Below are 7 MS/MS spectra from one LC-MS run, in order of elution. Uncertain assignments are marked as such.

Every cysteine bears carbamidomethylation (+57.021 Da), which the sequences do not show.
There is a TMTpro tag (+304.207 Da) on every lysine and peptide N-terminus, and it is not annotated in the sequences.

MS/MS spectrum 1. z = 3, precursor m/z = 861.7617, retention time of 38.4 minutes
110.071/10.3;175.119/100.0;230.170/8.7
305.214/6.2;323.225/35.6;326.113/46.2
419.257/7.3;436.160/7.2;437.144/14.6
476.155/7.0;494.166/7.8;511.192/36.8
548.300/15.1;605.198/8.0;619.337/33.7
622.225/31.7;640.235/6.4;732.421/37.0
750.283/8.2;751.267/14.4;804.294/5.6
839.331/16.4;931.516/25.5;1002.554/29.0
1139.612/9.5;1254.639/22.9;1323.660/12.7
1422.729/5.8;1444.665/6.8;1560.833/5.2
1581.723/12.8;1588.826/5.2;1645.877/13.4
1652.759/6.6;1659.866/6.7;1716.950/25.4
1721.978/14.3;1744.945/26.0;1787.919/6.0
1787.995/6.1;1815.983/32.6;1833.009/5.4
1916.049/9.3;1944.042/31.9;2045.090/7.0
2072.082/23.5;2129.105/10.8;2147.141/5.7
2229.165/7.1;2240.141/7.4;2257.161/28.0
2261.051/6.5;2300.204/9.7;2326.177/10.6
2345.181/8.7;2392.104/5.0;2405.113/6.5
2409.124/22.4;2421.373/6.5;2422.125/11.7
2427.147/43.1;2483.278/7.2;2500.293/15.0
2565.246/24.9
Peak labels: nothing assigned
Assignment: unknown

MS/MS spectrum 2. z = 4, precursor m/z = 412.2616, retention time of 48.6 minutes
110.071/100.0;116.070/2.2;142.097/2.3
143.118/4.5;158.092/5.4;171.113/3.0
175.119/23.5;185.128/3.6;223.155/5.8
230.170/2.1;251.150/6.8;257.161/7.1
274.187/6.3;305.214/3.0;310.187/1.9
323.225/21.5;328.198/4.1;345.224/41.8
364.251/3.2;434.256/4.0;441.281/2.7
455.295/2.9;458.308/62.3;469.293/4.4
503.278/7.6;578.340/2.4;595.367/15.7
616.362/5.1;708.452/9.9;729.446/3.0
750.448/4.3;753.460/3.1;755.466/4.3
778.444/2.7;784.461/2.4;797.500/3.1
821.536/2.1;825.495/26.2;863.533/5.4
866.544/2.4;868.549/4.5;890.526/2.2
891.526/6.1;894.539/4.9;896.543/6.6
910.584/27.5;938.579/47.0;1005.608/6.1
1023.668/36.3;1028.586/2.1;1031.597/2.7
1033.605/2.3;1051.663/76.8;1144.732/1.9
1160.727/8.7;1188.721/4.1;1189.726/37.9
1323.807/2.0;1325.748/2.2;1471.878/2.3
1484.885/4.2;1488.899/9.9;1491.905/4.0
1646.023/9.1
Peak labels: nothing assigned
Assignment: no reliable match

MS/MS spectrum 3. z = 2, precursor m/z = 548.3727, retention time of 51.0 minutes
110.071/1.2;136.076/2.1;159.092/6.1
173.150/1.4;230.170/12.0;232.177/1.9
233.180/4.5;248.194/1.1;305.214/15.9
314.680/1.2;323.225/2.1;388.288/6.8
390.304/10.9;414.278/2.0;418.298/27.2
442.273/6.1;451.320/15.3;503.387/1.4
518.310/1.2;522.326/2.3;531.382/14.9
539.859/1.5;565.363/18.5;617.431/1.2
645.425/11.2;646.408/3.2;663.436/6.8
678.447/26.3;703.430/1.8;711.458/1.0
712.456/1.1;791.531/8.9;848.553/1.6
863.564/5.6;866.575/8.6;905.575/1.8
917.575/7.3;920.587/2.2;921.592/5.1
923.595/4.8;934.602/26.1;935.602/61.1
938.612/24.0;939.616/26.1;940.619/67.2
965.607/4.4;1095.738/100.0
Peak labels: nothing assigned
Assignment: unknown

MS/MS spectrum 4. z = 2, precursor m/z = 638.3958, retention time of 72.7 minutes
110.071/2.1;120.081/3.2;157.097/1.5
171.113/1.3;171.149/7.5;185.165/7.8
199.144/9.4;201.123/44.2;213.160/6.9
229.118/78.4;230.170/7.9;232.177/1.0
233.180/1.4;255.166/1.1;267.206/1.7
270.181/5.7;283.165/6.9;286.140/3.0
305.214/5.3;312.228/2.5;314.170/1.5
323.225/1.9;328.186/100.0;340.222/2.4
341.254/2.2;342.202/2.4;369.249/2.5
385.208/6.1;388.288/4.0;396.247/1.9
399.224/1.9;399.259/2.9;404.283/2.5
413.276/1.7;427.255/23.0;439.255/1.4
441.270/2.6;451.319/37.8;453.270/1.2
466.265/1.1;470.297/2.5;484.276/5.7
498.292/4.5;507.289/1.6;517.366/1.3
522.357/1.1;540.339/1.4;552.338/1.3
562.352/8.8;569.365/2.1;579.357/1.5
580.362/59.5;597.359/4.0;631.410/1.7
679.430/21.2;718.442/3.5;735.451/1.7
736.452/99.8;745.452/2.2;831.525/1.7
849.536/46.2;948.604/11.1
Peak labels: nothing assigned
Assignment: no reliable match

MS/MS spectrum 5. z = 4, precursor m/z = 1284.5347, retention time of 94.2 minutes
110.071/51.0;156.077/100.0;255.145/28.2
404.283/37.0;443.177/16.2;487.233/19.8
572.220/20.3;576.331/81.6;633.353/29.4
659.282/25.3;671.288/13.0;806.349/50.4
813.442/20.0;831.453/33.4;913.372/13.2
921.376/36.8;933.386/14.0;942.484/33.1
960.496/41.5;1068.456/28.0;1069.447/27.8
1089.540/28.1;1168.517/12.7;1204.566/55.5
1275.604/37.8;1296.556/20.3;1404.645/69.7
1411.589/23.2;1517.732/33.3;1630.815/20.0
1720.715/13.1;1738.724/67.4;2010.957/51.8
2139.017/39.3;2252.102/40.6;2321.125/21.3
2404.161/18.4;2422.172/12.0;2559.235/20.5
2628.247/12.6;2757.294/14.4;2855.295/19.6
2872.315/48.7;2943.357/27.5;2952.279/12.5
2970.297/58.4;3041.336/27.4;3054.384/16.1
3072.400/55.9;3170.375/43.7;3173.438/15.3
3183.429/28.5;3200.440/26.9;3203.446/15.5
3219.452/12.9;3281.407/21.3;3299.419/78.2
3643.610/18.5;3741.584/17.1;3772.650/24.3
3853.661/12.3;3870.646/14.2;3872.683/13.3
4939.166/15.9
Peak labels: nothing assigned
Assignment: no reliable match

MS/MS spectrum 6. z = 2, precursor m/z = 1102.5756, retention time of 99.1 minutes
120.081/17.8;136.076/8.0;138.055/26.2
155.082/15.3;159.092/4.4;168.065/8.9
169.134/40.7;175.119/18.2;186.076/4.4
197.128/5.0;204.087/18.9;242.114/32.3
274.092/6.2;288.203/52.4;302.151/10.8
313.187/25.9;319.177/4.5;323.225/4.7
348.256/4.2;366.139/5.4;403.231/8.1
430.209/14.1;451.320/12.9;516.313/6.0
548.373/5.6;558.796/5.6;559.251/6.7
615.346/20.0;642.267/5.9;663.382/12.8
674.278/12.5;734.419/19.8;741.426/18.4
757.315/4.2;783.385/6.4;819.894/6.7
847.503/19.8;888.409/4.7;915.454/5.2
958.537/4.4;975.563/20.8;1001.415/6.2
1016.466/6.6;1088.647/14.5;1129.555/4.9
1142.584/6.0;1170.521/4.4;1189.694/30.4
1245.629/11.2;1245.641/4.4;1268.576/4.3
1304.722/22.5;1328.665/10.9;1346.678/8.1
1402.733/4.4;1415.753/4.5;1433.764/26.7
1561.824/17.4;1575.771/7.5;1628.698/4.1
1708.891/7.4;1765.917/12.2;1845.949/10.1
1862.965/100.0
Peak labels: nothing assigned
Assignment: unknown

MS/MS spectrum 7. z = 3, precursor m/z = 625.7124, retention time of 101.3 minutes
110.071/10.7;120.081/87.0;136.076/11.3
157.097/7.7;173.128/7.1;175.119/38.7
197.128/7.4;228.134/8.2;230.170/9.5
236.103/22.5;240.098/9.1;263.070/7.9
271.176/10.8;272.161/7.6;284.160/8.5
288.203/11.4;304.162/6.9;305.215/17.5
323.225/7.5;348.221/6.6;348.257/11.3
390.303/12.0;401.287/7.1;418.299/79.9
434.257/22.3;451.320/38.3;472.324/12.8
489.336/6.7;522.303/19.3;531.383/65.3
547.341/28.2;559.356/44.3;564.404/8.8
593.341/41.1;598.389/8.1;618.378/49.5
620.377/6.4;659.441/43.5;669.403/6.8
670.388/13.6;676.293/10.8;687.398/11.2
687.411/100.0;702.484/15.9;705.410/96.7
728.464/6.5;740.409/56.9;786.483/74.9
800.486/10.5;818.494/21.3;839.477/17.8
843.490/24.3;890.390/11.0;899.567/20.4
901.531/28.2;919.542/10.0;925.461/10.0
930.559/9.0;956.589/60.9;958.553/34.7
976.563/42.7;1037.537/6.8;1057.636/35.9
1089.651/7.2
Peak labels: nothing assigned
Assignment: unknown

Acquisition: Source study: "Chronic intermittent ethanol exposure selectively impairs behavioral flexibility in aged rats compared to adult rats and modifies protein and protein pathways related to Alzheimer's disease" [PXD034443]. Species sampled: Rattus norvegicus. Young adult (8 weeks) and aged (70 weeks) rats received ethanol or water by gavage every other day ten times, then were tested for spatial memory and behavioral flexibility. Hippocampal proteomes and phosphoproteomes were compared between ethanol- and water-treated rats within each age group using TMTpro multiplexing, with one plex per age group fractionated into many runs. Recorded for this sample: material: hippocampus; time: young adult (8 weeks old at start); tmt mix: ethanol gavage and water gavage rats; fraction: 20. The enzyme used for digestion was trypsin. Instrument: Q Exactive HF.